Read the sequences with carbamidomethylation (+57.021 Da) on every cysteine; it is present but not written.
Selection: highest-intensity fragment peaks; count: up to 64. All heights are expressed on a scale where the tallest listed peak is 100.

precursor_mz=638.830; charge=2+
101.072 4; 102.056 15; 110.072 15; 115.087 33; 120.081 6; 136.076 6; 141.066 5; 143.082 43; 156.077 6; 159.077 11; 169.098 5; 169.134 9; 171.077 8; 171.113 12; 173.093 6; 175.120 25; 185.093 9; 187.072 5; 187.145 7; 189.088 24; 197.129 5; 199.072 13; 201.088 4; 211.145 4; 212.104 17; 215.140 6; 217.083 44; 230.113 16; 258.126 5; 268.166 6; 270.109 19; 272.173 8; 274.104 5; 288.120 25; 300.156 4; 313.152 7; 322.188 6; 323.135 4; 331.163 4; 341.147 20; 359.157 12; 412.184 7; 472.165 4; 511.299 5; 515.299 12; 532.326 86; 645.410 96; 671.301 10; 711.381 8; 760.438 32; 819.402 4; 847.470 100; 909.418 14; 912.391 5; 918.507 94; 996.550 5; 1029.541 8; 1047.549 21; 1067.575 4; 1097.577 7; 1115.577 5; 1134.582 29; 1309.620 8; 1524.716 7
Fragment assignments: y1 = 175.12, y2 = 322.19, y4 = 532.33, y5 = 645.41, y6 = 760.44, y7 = 847.47, y8 = 918.51, y9 = 1047.55, y10 = 1134.58, b2 = 143.08, b3 = 230.11, b4 = 359.16, y4-NH3 = 515.30, y9-H2O = 1029.54, b3-H2O = 212.10, b4-H2O = 341.15, b5-H2O = 412.18, a2 = 115.09, a4 = 331.16, int(AS-H2O) = 141.07, int(AS) = 159.08, int(EA-CO) = 173.09, int(SE-CO) = 189.09, int(SE-H2O) = 199.07, int(EA) = 201.09, int(LP) = 211.15, int(SE) = 217.08, int(ASE-H2O) = 270.11, int(ASD) = 274.10, int(ASE) = 288.12, imm. E = 102.06, imm. F = 120.08
Hits: {"AASEASDLPLFR": "99%"}
Modified residues: none
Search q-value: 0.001
Protein match: Enolase (eno2, A0ABY3Z4Z2)
Location: 121-132

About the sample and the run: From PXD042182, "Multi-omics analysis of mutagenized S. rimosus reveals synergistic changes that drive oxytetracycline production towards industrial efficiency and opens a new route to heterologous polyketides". The sample originates from Streptomyces rimosus subsp. rimosus. The sample: material: cells. For digestion, trypsin was used. Instrument for these spectra: Q Exactive HF. Processing: isotope clusters collapsed and converted to charge 1; other peaks left as measured.